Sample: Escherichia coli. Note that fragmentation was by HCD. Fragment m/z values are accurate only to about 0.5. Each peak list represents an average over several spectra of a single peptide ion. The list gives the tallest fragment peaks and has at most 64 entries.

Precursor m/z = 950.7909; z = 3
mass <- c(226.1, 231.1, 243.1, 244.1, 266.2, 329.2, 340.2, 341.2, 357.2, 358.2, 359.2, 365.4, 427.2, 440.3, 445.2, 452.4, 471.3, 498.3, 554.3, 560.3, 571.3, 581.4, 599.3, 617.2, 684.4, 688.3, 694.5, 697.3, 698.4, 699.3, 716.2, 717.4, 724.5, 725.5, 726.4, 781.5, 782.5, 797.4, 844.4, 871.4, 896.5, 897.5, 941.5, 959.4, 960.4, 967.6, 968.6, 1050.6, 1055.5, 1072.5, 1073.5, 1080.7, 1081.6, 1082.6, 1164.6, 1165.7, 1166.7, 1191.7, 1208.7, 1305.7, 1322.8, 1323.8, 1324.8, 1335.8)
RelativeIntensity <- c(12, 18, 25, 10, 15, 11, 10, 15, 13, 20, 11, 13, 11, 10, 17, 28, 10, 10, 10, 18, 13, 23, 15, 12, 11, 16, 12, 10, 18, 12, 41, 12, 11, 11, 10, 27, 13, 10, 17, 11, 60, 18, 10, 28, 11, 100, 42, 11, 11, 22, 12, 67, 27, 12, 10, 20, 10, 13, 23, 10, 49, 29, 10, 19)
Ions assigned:
  266.2 y2
  365.4 y3
  452.4 y4
  581.4 y5
  694.5 y6
  781.5 y7
  896.5 y8
  967.6 y9
  1080.7 y10
  1208.7 y11
  1322.8 y12
  231.1 b2
  445.2 b4
  560.3 b5
  617.2 b6
  716.2 b7
  844.4 b8
  959.4 b9
  1072.5 b10
  1305.7 y12-NH3
  427.2 b4-H2O
  599.3 b6-H2O
  698.4 b7-H2O
  688.3 a7
  717.4 b7 iso1
  782.5 y7 iso1
  897.5 y8 iso1
  960.4 b9 iso1
  968.6 y9 iso1
  1073.5 b10 iso1
  1081.6 y10 iso1
  1323.8 y12 iso1
Call: N[Deamidated]DVDDGVQDIQNDVNQLADSLESVL[Label:13C(6)]K
Probability correct: 0.99
Other contenders: none close
Modifications: deamidation on N1 and a heavy SILAC label on L25
Formula: C111[13C]6H190N32O50
Monoisotopic mass: 2849.3510 Da
Explained intensity: 68%
Bonds covered: 19 of 25
Protein: Uncharacterized protein YgaM (ygaM, P0ADQ7)
Protein positions: 8-33